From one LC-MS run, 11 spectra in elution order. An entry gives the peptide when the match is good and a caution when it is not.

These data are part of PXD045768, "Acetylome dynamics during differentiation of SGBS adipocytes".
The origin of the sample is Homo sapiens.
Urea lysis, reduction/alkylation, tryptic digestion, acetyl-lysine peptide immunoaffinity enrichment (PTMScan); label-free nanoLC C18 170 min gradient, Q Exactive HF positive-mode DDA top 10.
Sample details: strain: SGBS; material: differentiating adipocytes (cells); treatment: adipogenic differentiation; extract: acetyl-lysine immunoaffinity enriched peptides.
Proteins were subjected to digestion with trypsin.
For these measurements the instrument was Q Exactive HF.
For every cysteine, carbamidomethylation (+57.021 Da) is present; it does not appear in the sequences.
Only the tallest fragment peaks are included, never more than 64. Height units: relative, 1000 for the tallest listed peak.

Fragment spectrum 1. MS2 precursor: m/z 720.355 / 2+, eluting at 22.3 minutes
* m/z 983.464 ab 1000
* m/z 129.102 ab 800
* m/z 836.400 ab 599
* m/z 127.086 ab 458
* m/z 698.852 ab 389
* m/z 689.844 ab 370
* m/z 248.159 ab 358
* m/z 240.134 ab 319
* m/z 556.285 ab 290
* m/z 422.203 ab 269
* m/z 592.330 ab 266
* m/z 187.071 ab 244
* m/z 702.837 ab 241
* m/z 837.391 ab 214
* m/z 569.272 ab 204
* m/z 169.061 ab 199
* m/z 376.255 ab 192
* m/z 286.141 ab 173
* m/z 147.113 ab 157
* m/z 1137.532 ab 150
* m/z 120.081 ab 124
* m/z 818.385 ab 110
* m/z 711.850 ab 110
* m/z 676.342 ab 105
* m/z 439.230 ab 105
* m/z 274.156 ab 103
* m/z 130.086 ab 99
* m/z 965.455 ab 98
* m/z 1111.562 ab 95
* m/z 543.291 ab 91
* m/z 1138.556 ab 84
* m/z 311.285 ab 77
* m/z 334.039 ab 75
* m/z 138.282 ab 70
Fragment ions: 120.081 -> immonium F, 129.102 -> y1-H2O, 130.086 -> y1-NH3, 147.113 -> y1, 169.061 -> b2-H2O, 187.071 -> b2, 248.159 -> y2, 286.141 -> b3, 376.255 -> y3, 592.330 -> y5, 818.385 -> y7-H2O, 836.400 -> y7, 965.455 -> y8-H2O, 983.464 -> y8
Putative IDs:
#1 EGVK[+42.0106]FDESEKTK with an M+1 precursor: 0.90

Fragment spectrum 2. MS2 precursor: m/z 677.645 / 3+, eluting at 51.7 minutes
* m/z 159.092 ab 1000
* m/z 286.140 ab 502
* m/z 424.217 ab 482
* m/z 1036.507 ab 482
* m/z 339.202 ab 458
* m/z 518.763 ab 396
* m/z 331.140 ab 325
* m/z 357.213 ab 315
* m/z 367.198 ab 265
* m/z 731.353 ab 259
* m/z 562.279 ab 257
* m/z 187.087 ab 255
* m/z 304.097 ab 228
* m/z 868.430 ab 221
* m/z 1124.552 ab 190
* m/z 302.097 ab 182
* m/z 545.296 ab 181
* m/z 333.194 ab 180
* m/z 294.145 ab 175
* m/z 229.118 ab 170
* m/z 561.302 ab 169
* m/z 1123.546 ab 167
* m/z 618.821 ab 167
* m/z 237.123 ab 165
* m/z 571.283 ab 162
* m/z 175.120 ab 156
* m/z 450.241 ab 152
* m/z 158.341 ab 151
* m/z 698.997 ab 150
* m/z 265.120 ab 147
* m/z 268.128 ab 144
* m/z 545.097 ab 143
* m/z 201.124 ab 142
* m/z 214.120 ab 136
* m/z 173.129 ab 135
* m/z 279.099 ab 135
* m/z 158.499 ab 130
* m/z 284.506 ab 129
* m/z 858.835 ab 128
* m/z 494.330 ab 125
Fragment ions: 159.092 -> immonium W, 175.120 -> y1, 302.097 -> internal DAD, 331.140 -> b3, 518.763 -> y9++, 562.279 -> y10++, 618.821 -> y11++, 868.430 -> y7, 1036.507 -> y9, 1123.546 -> y10, 1124.552 -> y10 isotope
Putative IDs:
#1 SGWYDADLSPAGHEEAK[+42.0106]R: 0.90

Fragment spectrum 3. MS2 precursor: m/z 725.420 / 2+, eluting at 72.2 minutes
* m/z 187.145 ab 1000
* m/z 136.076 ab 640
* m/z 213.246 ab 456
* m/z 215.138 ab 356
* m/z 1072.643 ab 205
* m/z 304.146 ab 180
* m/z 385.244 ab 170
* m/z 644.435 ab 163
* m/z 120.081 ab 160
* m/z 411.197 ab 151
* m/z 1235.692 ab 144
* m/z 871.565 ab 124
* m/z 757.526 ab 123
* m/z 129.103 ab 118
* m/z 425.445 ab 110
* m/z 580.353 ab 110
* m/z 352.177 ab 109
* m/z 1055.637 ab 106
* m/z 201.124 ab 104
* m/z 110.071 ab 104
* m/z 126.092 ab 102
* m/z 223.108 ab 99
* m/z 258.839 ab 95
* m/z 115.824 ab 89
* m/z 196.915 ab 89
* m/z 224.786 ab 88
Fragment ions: 126.092 -> immonium K(ac)-NH3, 129.103 -> y1-H2O, 136.076 -> immonium Y, 187.145 -> a2, 215.138 -> b2, 385.244 -> internal ITK[+42.0106], 644.435 -> y5, 757.526 -> y6, 871.565 -> y7, 1072.643 -> y9, 1235.692 -> y10
Putative IDs:
#1 TLYSNNITK[+42.0106]LLK: 0.85

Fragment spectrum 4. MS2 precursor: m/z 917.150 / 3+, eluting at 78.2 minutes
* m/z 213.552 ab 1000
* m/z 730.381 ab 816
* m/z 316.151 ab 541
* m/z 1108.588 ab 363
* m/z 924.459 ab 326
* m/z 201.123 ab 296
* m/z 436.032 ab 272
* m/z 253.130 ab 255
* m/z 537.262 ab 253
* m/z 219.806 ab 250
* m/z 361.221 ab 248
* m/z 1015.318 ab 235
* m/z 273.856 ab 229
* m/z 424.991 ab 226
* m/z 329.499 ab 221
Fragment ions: 201.123 -> b2, 316.151 -> b3, 730.381 -> y8, 924.459 -> y10, 1108.588 -> y12
Putative IDs:
#1 SLDLDISK[+42.0106]TNVNGGAIALGHPLGGSGSR with an M+1 precursor: 0.60

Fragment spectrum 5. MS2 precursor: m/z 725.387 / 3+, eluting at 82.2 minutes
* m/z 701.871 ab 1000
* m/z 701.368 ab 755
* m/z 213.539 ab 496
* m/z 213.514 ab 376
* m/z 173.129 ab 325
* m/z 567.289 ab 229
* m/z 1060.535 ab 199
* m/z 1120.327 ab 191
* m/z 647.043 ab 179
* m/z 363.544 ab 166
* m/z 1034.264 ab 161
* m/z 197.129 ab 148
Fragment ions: 701.871 -> y12++, 1060.535 -> y9
Putative IDs:
#1 K[+42.0106]GSIDVEKITCVETVVPEK with an M+1 precursor: 0.50
#2 KGSIDVEK[+42.0106]ITCVETVVPEK with an M+1 precursor: 0.05

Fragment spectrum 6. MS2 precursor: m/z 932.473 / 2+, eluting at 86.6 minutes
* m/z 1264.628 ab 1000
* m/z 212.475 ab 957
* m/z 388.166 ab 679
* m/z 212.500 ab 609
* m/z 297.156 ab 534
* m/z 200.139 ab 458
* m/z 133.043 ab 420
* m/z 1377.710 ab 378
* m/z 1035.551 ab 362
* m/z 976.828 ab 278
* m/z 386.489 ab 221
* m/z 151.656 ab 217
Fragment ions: 133.043 -> immonium C(cam), 200.139 -> a2, 388.166 -> b3, 1035.551 -> y10, 1264.628 -> y13, 1377.710 -> y14
Putative IDs:
#1 NLCVIGGDGSLTGANIFR: 0.50
#2 NLCVIGGDGSLTGANLFR: 0.10

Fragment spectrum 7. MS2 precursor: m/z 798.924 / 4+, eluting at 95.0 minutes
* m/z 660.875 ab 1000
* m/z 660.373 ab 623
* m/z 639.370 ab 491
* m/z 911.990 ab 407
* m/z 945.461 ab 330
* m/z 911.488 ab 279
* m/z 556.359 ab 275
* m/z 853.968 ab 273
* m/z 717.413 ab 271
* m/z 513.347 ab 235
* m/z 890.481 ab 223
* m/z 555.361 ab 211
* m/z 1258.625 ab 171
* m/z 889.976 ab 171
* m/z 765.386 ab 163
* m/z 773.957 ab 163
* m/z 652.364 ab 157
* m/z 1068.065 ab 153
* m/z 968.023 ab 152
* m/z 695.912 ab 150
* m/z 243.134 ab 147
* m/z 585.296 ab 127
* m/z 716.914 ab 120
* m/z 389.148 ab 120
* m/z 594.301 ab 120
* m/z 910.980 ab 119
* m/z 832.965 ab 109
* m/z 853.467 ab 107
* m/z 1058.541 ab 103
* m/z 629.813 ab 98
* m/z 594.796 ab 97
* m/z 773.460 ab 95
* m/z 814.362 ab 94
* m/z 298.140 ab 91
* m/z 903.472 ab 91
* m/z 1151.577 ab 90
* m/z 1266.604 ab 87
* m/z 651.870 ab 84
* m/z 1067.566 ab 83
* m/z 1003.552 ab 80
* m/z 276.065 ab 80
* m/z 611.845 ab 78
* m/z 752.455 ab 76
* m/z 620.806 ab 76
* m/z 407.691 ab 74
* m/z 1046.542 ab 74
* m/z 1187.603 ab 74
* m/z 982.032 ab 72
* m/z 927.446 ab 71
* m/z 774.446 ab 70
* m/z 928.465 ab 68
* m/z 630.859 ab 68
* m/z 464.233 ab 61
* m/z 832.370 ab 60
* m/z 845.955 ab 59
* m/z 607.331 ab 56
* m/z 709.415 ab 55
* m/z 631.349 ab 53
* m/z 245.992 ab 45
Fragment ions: 389.148 -> internal LDC, 407.691 -> b9-H2O++, 464.233 -> b10-H2O++, 555.361 -> y4, 556.359 -> y4 isotope, 585.296 -> b12-H2O++, 594.301 -> b12++, 611.845 -> y10++, 620.806 -> b13-H2O++, 629.813 -> b13++, 660.373 -> y11++, 660.875 -> y11++ isotope, 716.914 -> y12++, 717.413 -> y12++ isotope, 773.460 -> y13++, 773.957 -> y13++ isotope, 814.362 -> b9-H2O, 832.370 -> b9, 853.467 -> y14++, 853.968 -> y14++ isotope, 910.980 -> y15++, 911.488 -> y15++ isotope, 911.990 -> y15++ 2nd isotope, 927.446 -> b10-H2O, 928.465 -> b18-NH3++, 945.461 -> b10, 1058.541 -> b11, 1067.566 -> y18++, 1068.065 -> y18++ isotope, 1187.603 -> b12, 1258.625 -> b13
Putative IDs:
#1 KDGNASGTTLLEALDCILPPTRPTDK[+42.0106]PLR with an M+1 precursor: 0.90

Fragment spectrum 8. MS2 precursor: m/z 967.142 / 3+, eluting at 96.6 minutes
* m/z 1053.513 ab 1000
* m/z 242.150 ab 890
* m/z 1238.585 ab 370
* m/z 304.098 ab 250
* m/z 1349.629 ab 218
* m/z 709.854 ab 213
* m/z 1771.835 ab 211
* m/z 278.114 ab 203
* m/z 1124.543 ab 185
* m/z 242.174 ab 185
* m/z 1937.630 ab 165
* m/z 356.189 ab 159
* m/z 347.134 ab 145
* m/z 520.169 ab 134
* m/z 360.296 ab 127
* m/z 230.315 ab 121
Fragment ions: 242.150 -> b3, 278.114 -> internal NY, 356.189 -> internal IQN, 1053.513 -> y9, 1124.543 -> y10, 1238.585 -> y11, 1349.629 -> y12-NH3, 1771.835 -> y15
Putative IDs:
#1 GLALNYSVFYYEIQNAPEQACHLAK: 0.60

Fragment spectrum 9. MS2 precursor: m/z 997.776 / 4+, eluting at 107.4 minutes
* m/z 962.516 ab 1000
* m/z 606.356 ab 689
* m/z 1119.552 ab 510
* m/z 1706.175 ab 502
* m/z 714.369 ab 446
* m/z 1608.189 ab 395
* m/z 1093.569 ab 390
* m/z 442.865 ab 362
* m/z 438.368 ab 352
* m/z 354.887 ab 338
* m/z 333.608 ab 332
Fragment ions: 606.356 -> y5, 962.516 -> y8, 1093.569 -> y9
Putative IDs:
#1 LVNSLYPDGSKPVKVPENPPSMVFK[+42.0106]QMEQVAQFLK with an M+1 precursor: 0.20
#2 LVNSLYPDGSK[+42.0106]PVKVPENPPSMVFKQMEQVAQFLK with an M+1 precursor: 0.20
#3 LVNSLYPDGSKPVK[+42.0106]VPENPPSMVFKQMEQVAQFLK with an M+1 precursor: 0.20

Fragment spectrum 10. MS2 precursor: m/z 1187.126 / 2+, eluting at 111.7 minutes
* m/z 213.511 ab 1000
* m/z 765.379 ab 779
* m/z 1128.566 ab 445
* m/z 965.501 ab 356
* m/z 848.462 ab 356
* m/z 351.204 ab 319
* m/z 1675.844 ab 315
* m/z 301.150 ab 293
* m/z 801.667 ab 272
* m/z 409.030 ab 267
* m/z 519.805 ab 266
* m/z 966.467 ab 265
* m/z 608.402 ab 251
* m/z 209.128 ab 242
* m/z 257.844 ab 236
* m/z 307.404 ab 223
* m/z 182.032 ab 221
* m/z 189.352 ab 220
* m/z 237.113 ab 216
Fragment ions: 301.150 -> internal TGAA, 351.204 -> y3, 765.379 -> y8, 965.501 -> y10, 1128.566 -> y11, 1675.844 -> y16
Putative IDs:
#1 VTGAAGQIAYSLLYSIGNGSVFGK: 0.60

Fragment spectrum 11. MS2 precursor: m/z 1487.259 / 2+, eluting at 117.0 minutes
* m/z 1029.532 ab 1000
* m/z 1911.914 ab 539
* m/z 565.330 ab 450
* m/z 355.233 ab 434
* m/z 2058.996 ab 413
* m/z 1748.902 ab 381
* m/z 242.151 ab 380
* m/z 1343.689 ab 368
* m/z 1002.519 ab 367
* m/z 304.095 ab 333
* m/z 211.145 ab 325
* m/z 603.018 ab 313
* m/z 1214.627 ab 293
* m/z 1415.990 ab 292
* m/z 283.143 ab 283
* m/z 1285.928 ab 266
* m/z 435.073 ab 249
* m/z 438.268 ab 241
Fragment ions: 242.151 -> internal GLA, 283.143 -> internal NAP, 355.233 -> b4, 565.330 -> b6-NH3, 1029.532 -> y9, 1214.627 -> y11, 1343.689 -> y12, 1911.914 -> y16, 2058.996 -> y17
Putative IDs:
#1 LGLALNFSVFYYEIQ[+0.9840]NAPEQACLLAK: 0.55